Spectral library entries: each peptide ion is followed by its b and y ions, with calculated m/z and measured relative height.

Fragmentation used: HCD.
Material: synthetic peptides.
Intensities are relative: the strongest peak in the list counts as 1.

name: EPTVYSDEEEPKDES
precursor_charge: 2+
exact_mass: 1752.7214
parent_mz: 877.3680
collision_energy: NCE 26
# ProductMz;rel. int.;Ion
227.103;0.020;b2
235.092;0.010;y2
328.150;0.060;b3
350.119;0.020;y3
427.219;0.110;b4
478.214;0.060;y4
575.267;1.000;y5
590.282;0.060;b5
664.262;0.060;y11++
677.314;0.060;b6
704.310;0.130;y6
713.796;0.020;y12++
760.325;0.030;b13++
764.320;0.030;y13++
792.341;0.020;b7
812.847;0.090;y14++
824.847;0.050;b14++
833.352;0.100;y7
921.384;0.030;b8
962.395;0.110;y8
1050.426;0.030;b9
1077.422;0.180;y9
1164.454;0.570;y10
1179.469;0.100;b10
1327.517;0.630;y11
1426.586;0.040;y12
1527.633;0.040;y13

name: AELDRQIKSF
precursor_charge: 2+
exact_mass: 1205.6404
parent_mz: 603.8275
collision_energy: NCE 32
# ProductMz;rel. int.;Ion
166.086;0.240;y1
201.087;0.390;b2
253.118;0.430;y2
314.171;0.030;b3
357.182;0.050;b6++
381.213;0.240;y3
389.732;0.040;y6++
429.198;0.030;b4
477.772;0.050;b8++
503.788;0.210;y8++
521.288;0.820;b9++
568.309;0.040;y9++
585.299;0.150;b5
713.358;0.480;b6
778.457;0.090;y6
826.442;1.000;b7
893.484;0.120;y7
954.537;0.640;b8
1006.568;0.240;y8

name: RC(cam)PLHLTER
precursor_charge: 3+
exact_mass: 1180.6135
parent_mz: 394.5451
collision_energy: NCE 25
# ProductMz;rel. int.;Ion
175.119;0.140;y1
207.600;0.050;b3++
259.650;0.020;y4++
304.162;0.040;y2
317.139;0.280;b2
328.180;0.330;y5++
332.671;0.650;b5++
389.213;0.240;b6++
405.209;0.600;y3
414.192;0.020;b3
433.248;0.020;y7++
439.737;0.040;b7++
504.258;0.050;b8++
513.263;0.050;y8++
518.293;1.000;y4
527.276;0.840;b4
655.352;0.210;y5
664.335;0.110;b5
865.489;0.020;y7

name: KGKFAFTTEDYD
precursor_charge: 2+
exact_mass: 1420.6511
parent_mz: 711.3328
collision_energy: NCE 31
# ProductMz;rel. int.;Ion
134.045;0.040;y1
186.124;0.040;b2
297.108;0.580;y2
314.219;0.110;b3
390.724;0.020;b7++
412.135;0.060;y3
441.248;0.030;b8++
461.287;0.070;b4
505.769;0.060;b9++
532.324;0.170;b5
541.178;0.030;y4
563.282;1.000;b10++
642.225;0.040;y5
644.814;0.090;b11++
679.393;0.280;b6
743.273;0.020;y6
780.440;0.190;b7
881.488;0.120;b8
1010.531;0.210;b9
1125.557;0.690;b10
1288.621;0.030;b11
1293.563;0.030;y11

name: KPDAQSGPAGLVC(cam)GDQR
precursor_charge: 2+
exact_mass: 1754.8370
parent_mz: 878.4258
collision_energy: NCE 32
# ProductMz;rel. int.;Ion
175.119;0.110;y1
226.155;0.160;b2
303.178;1.000;y2
341.182;0.140;b3
475.226;0.050;y4
540.278;0.090;b5
627.310;0.100;b6
635.257;0.160;y5
684.331;0.100;b7
734.325;0.140;y6
814.378;0.280;y16++
847.409;0.040;y7
852.421;0.050;b9
904.431;0.160;y8
975.468;0.040;y9
1072.520;0.360;y10
1121.595;0.050;b12
1129.542;0.430;y11
1216.574;0.450;y12
1344.632;0.130;y13
1415.670;0.190;y14
1453.674;0.180;b15
1530.697;0.150;y15

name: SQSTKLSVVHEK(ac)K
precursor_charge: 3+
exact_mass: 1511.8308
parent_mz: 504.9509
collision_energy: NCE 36
# ProductMz;rel. int.;Ion
147.113;0.200;y1
159.113;0.030;y2++
216.098;0.610;b2
292.164;0.460;y4++
303.130;0.040;b3
317.218;0.650;y2
341.698;0.140;y5++
434.748;0.080;y7++
446.261;0.390;y3
491.290;0.090;y8++
532.273;0.020;b5
555.338;0.260;y9++
583.320;1.000;y4
605.861;0.120;y10++
645.357;0.060;b6
649.377;0.280;y11++
682.388;0.490;y5
732.389;0.130;b7
781.457;0.180;y6
831.457;0.090;b8
868.489;0.660;y7
930.525;0.030;b9
981.573;0.460;y8
1109.668;0.070;y9

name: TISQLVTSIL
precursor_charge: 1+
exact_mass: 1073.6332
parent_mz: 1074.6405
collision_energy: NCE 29
# ProductMz;rel. int.;Ion
215.139;0.517;b2
302.171;0.217;b3
430.230;0.700;b4
543.314;0.950;b5
642.382;1.000;b6
743.430;0.400;b7
830.462;0.350;b8
943.546;0.500;b9

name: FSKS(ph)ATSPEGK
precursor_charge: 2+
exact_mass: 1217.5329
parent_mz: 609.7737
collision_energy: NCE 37
# ProductMz;rel. int.;Ion
147.113;0.220;y1
204.134;0.960;y2
235.108;0.130;b2
333.177;0.130;y3
363.203;0.120;b3
430.230;1.000;y4
492.724;0.120;y9++
517.262;0.400;y5
536.240;0.110;y10++
618.309;0.240;y6
689.346;0.410;y7
856.345;0.150;y8

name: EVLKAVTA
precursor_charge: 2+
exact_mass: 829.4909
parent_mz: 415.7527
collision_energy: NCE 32
# ProductMz;rel. int.;Ion
191.103;1.000;y2
229.118;0.167;b2
290.171;0.033;y3
342.202;0.022;b3
361.208;0.011;y4
470.297;0.044;b4
489.303;0.289;y5
541.334;0.144;b5
602.387;0.311;y6
640.403;0.067;b6

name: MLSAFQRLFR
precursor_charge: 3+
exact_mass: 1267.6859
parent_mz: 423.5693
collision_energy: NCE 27
# ProductMz;rel. int.;Ion
175.119;0.030;y1
218.139;0.020;y3++
245.132;0.050;b2
433.753;0.030;y6++
469.272;0.060;y7++
512.788;1.000;y8++
569.330;0.450;y9++

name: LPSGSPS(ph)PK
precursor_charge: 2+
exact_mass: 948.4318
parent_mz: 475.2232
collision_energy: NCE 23
# ProductMz;rel. int.;Ion
147.113;0.010;y1
211.144;0.110;b2
244.166;0.100;y2
298.176;0.020;b3
370.155;0.010;y7++
418.681;1.000;y8++
442.230;0.020;b5
508.217;0.030;y4
595.249;0.010;y5
652.270;0.030;y6
706.281;0.030;b7
739.302;0.250;y7
836.355;0.120;y8